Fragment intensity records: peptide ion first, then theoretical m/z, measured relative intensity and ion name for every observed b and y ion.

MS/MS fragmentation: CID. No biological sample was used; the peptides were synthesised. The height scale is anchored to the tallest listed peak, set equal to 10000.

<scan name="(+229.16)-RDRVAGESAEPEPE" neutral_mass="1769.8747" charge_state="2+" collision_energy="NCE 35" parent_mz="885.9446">
<peak_mz>386.271 471.209 501.298 507.288 550.804 586.323 650.844 657.399 699.370 756.468 758.320 763.892 812.418 827.505 1013.569 1171.638 1270.591 1300.681 1385.618</peak_mz>
<intensity>300 600 1300 800 200 700 6699 200 900 700 200 10000 800 500 800 400 2200 500 500</intensity>
<ion>"b1" "y4" "b2" "b7^2" "b8^2" "b9^2" "b10^2" "b3" "b11^2" "b4" "y7" "b12^2" "b13^2" "b5" "b7" "b9" "y12" "b10" "y13"</ion>
</scan>

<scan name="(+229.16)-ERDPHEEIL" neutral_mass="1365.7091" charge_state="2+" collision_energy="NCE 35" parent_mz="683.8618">
<peak_mz>359.213 364.200 432.730 497.251 515.314 561.773 618.315 630.341 640.330 737.383 864.453 993.495 1008.511</peak_mz>
<intensity>300 400 1000 2300 300 10000 6699 8701 400 4800 300 100 300</intensity>
<ion>"b1" "b4^2" "b5^2" "b6^2" "b2" "b7^2" "b8^2" "b3" "y5" "y6" "b5" "b6" "y8"</ion>
</scan>

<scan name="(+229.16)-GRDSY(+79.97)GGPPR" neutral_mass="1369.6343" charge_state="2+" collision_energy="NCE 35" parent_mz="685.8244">
<peak_mz>272.172 287.192 369.224 426.246 443.293 444.694 464.682 473.205 483.267 501.716 542.732 550.242 558.320 598.769 645.352 726.297 813.329 888.381 928.356 945.403 1002.424 1084.457 1099.477 1196.530</peak_mz>
<intensity>600 300 1500 700 1500 500 200 1500 600 300 800 1500 8701 2300 9800 400 10000 400 2500 500 1700 200 500 1100</intensity>
<ion>"y2" "b1" "y3" "y4" "b2" "b5^2" "y8^2" "b6^2" "y5" "b7^2" "y9^2" "b8^2" "b3" "b9^2" "b4" "y6" "y7" "b5" "y8" "b6" "b7" "y9" "b8" "b9"</ion>
</scan>

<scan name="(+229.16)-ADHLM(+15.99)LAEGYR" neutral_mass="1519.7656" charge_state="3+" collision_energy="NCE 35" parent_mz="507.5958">
<peak_mz>175.119 277.150 333.692 395.204 407.210 416.234 428.205 463.752 484.747 499.271 524.246 553.293 563.792 592.303 595.283 666.377 673.834 708.367 855.403</peak_mz>
<intensity>323 2258 3708 2258 10000 1774 1129 4355 4033 1129 2581 8066 2097 968 4839 1129 484 5322 2419</intensity>
<ion>"y1" "b3^2" "b4^2" "y3" "b5^2" "b2" "y7^2" "b6^2" "y8^2" "b7^2" "y4" "b3" "b8^2" "b9^2" "y5" "b4" "b10^2" "y6" "y7"</ion>
</scan>

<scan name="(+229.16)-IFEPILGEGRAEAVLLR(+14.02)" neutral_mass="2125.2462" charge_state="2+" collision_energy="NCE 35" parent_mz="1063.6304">
<peak_mz>343.254 415.303 490.323 514.371 585.408 592.841 619.365 649.383 671.390 706.909 714.451 716.418 754.451 771.430 785.488 806.948 818.973 829.502 856.483 892.507 913.025 941.589 942.586 969.567 998.611 999.608 1127.653 1128.650 1184.675 1185.672 1297.759 1341.773 1412.810 1507.896 1541.853 1612.890 1711.958 1784.006 1825.042 1938.126</peak_mz>
<intensity>900 200 1200 200 1899 400 4399 200 300 100 200 500 10000 900 800 300 200 1700 1600 900 1700 200 1600 3501 2300 1899 300 2200 500 500 300 600 200 1100 1600 100 400 200 300 1400</intensity>
<ion>"b1" "y3" "b2" "y4" "y5" "y11^2" "b3" "y12^2" "b10^2" "b11^2" "y6" "b4" "y14^2" "b12^2" "y7" "b13^2" "y15^2" "b5" "b14^2" "y16^2" "b15^2" "y8" "b6" "b16^2" "y9" "b7" "y10" "b8" "y11" "b9" "y12" "b10" "b11" "y14" "b12" "b13" "b14" "y16" "b15" "b16"</ion>
</scan>

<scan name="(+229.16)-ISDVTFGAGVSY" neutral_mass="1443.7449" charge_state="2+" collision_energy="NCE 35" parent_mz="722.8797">
<peak_mz>269.113 343.254 425.203 430.286 496.240 553.262 644.382 700.330 745.429 801.378 892.498 949.519 1020.556 1077.578 1102.505 1176.646</peak_mz>
<intensity>4615 3845 3077 769 769 6155 6925 10000 5385 3845 8460 1539 10000 5385 4615 8460</intensity>
<ion>"y2" "b1" "y4" "b2" "y5" "y6" "b4" "y7" "b5" "y8" "b6" "b7" "b8" "b9" "y11" "b10"</ion>
</scan>

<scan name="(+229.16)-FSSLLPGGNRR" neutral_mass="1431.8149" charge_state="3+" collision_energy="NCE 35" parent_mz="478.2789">
<peak_mz>175.119 251.646 280.157 328.683 331.220 377.239 385.225 441.767 445.263 464.271 485.283 502.284 528.799 551.303 559.306 629.859 656.359 664.387 777.471</peak_mz>
<intensity>700 100 100 10000 200 400 800 100 200 700 200 300 1500 1600 800 1400 3601 6802 3899</intensity>
<ion>"y1" "y4^2" "y5^2" "y6^2" "y2" "b1" "y7^2" "y8^2" "y3" "b2" "y9^2" "y4" "y10^2" "b3" "y5" "b10^2" "y6" "b4" "b5"</ion>
</scan>

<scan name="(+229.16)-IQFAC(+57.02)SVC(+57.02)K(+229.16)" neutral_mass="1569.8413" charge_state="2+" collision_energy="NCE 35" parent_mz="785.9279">
<peak_mz>343.254 376.276 471.313 536.306 618.381 635.375 689.418 722.407 849.449 882.438 936.481 953.475 1035.549 1100.543 1195.580 1228.602</peak_mz>
<intensity>4800 3899 5698 5298 3701 2900 4299 3000 2800 5898 5601 7202 2300 7598 3101 10000</intensity>
<ion>"b1" "y1" "b2" "y2" "b3" "y3" "b4" "y4" "b5" "y5" "b6" "y6" "b7" "y7" "b8" "y8"</ion>
</scan>

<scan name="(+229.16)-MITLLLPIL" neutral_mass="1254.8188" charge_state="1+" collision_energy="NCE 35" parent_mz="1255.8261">
<peak_mz>474.295 575.342 688.427 801.511 914.595 1011.647 1124.731</peak_mz>
<intensity>300 400 1400 5000 10000 1000 3000</intensity>
<ion>"b2" "b3" "b4" "b5" "b6" "b7" "b8"</ion>
</scan>

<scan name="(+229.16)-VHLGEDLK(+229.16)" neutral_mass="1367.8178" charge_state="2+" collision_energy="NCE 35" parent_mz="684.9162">
<peak_mz>329.239 376.276 440.740 466.298 489.360 520.801 579.382 604.387 636.403 733.429 765.446 790.451 880.473 903.535 993.557 1040.594</peak_mz>
<intensity>2700 1700 100 3201 10000 2000 3201 1899 700 600 1300 6401 9502 3501 1300 6499</intensity>
<ion>"b1" "y1" "b6^2" "b2" "y2" "y7^2" "b3" "y3" "b4" "y4" "b5" "y5" "b6" "y6" "b7" "y7"</ion>
</scan>

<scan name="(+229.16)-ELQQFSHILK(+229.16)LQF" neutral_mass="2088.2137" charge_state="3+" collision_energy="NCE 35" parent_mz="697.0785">
<peak_mz>359.213 472.297 550.290 564.361 606.832 607.877 663.374 681.411 728.414 764.487 842.003 866.011 875.482 877.571 898.545 962.514 990.655 1099.573 1127.714 1214.746</peak_mz>
<intensity>227 682 9317 1364 6820 3638 2728 227 2046 3638 1819 227 2046 10000 1364 3638 2955 455 682 455</intensity>
<ion>"b1" "b2" "b7^2" "y7^2" "b8^2" "y8^2" "b9^2" "y9^2" "b4" "y4" "b10^2" "y12^2" "b5" "y5" "b11^2" "b6" "y6" "b7" "y7" "y8"</ion>
</scan>

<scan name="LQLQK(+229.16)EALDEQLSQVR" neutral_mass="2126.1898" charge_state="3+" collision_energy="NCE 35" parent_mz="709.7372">
<peak_mz>242.150 245.143 274.187 301.685 355.234 365.714 402.246 420.779 430.235 483.293 485.300 487.749 489.278 520.819 544.291 577.361 579.809 602.362 634.874 644.331 699.396 730.421 763.425 819.967 822.960 840.550 859.463 863.483 886.989 927.512 943.531 969.593 974.490 977.046 1007.560 1040.630 1087.574 1153.714 1158.611 1268.741 1287.654 1397.784</peak_mz>
<intensity>1400 100 1100 600 600 100 1300 500 200 300 1000 1000 5601 2200 500 2300 400 3201 2600 500 500 2700 3799 4399 1899 700 2800 1801 2200 3000 10000 500 6602 2800 200 500 3999 300 1500 100 500 200</intensity>
<ion>"b2" "y4^2" "y2" "y5^2" "b3" "y6^2" "y3" "b5^2" "y7^2" "b4" "b6^2" "y8^2" "y4" "b7^2" "y9^2" "b8^2" "y10^2" "y5" "b9^2" "y11^2" "b10^2" "y6" "b11^2" "b12^2" "y12^2" "b5" "y7" "b13^2" "y13^2" "b14^2" "y14^2" "b6" "y8" "b15^2" "y15^2" "b7" "y9" "b8" "y10" "b9" "y11" "b10"</ion>
</scan>

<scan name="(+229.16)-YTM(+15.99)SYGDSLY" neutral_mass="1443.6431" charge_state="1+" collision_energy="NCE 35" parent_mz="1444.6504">
<peak_mz>494.281 641.317 728.349 891.412 948.433 1052.424 1063.460 1150.492 1263.576</peak_mz>
<intensity>732 488 610 1219 488 244 10000 2439 5366</intensity>
<ion>"b2" "b3" "b4" "b5" "b6" "y9" "b7" "b8" "b9"</ion>
</scan>

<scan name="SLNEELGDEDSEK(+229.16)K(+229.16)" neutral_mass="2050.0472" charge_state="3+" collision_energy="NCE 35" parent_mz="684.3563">
<peak_mz>315.166 367.270 376.276 431.792 444.209 475.308 532.821 573.251 597.343 654.856 733.534 739.909 743.357 804.430 838.397 858.384 868.951 925.973 949.608 987.427 1102.453 1189.485 1318.528</peak_mz>
<intensity>400 2200 3201 1400 1200 8799 4200 2400 5802 4601 200 10000 1000 4801 2800 600 4801 6599 2400 600 400 200 200</intensity>
<ion>"b3" "y2^2" "y1" "y3^2" "b4" "y4^2" "y5^2" "b5" "y6^2" "y7^2" "y2" "y9^2" "b7" "y10^2" "b13^2" "b8" "y11^2" "y12^2" "y4" "b9" "b10" "b11" "b12"</ion>
</scan>